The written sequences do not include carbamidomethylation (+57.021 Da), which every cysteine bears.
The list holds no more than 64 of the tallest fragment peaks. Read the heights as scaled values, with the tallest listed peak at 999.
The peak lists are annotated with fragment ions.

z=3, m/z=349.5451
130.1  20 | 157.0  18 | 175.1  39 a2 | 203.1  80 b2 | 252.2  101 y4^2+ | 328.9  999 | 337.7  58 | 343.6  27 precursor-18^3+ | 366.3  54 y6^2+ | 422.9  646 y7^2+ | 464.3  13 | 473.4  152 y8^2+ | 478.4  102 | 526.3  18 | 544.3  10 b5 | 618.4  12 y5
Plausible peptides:
#1 TTLLDSIRK (99%)
Mods: none
Theoretical neutral mass: 1045.6132 Da
Mass error: +0.3 ppm
Protein: Translation initiation factor IF-2 (infB, P17889)
Residues: 233-241
Taxon: Bacillus subtilis
Measured neutral mass: 1045.613 Da
Residues whose order the peaks leave open: S6-K9

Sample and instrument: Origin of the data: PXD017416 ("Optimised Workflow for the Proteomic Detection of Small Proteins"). The sample under study is from Bacillus subtilis subsp. subtilis str. 168. Recorded for this sample: strain: 168 trp+; material: cells (intracellular proteins); extract: Lys-C digest; method: LTQ Orbitrap Elite, CID. Fragmentation mode: CID. Expect fragment mass errors of up to 0.5 m/z.